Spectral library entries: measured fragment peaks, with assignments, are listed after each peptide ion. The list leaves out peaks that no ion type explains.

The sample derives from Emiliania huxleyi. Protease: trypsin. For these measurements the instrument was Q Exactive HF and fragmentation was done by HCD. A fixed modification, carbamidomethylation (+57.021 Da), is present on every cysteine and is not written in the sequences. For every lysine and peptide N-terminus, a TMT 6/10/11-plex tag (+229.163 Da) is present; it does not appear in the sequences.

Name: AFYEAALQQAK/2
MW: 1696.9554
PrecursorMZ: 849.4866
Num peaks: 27
120.081 4 F immonium
136.076 12 Y immonium
230.170 100 whole tag
273.213 25 a1
301.207 43 b1
364.151 2 internal YEA
376.276 29 y1
420.281 12 a2
447.313 19 y2
448.276 27 b2
558.345 4 y3-NH3
575.372 9 y3
583.345 9 a3
611.339 14 b3
685.420 2 y4-H2O
686.403 6 y4-NH3
703.430 7 y4
712.387 6 a4
740.382 25 b4
783.424 3 a5
811.419 18 b5
816.515 5 y5
882.456 17 b6
887.551 6 y6
958.588 5 y7
995.541 7 b7
1123.599 3 b8
Confidence in the match: secure

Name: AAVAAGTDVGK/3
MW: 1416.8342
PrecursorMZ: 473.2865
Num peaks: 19
141.066 14 internal GT-H2O
159.077 4 internal GT
171.113 7 internal AV
199.071 6 internal TD-H2O
217.082 4 internal TD
230.170 100 whole tag
273.212 4 a1
301.207 15 b1
344.248 5 a2
372.245 36 b2
376.276 40 y1
433.297 97 y2
443.319 7 a3
471.313 44 b3
532.366 14 y3
542.350 60 b4
613.387 19 b5
647.393 4 y4
670.410 6 b6
Confidence in the match: secure

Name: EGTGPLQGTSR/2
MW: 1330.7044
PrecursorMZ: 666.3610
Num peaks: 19
112.087 4 R-NH3 immonium
157.109 4 y1-H2O
158.093 17 y1-NH3
175.119 37 y1
230.171 100 whole tag
245.125 6 y2-NH3
331.218 19 a1
359.213 22 b1
416.235 11 b2
420.221 6 y4
489.287 7 a3
517.282 8 b3
574.304 34 b4
657.354 4 parent-H2O 2+
756.446 8 a6
784.442 10 b6
815.436 4 y8
912.499 7 b7
973.508 15 y10
Confidence in the match: secure

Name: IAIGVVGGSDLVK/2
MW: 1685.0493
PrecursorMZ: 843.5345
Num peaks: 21
201.124 4 internal DL-CO
229.119 3 internal DL
230.171 100 whole tag
315.260 27 a1
343.255 37 b1
376.276 38 y1
386.297 6 a2
414.292 46 b2
475.345 10 y2
499.381 5 a3
527.376 14 b3
584.398 25 b4
588.429 16 y3
655.471 7 a5
683.466 16 b5
703.455 2 y4
782.534 4 b6
904.531 7 y7
1003.599 6 y8
1098.638 5 b10
1159.690 4 y10
Confidence in the match: secure